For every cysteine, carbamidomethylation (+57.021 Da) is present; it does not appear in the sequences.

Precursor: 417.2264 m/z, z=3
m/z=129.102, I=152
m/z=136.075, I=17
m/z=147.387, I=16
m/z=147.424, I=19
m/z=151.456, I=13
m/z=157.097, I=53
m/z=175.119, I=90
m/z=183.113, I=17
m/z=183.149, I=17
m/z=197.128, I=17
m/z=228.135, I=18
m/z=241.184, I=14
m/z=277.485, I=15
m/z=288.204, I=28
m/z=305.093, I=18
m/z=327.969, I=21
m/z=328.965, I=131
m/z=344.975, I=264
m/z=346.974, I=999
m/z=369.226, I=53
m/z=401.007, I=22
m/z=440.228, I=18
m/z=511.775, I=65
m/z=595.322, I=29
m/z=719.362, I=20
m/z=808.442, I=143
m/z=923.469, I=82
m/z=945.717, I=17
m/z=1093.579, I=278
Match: GVAVDGRPEPPR
P(correct): 99%
Formula: C53H88N18O17; Precursor mass error: -0.1 ppm; Bonds covered: 7 of 11; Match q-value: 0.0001; Species: Trichoplusia ni; Observed mass: 1248.657 Da; Stretches of unproven order: G1-V2, G6-R7, P8-E9
Identified fragments: 175.119 (y(1)) | 369.226 (y(3)) | 595.322 (y(5)) | 808.442 (y(7)) | 923.469 (y(8)) | 511.775 (y(9)^2) | 1093.579 (y(10)) | 157.097 (b(2)) | 228.135 (b(3)) | 129.102 (a(2)) | 440.228 (internal GRPE)

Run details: Species in the dataset: Spodoptera frugiperda and Trichoplusia ni. Conditions of this sample: strain: High Five; material: cells; extract: tryptic peptides, high pH reversed-phase prefractionated; method: MaxQuant Andromeda peak list, HCD FTMS. The peptides come from proteins digested with trypsin. These are deconvoluted peaks, so an ion of higher charge, the precursor included, can appear at its 1+ m/z.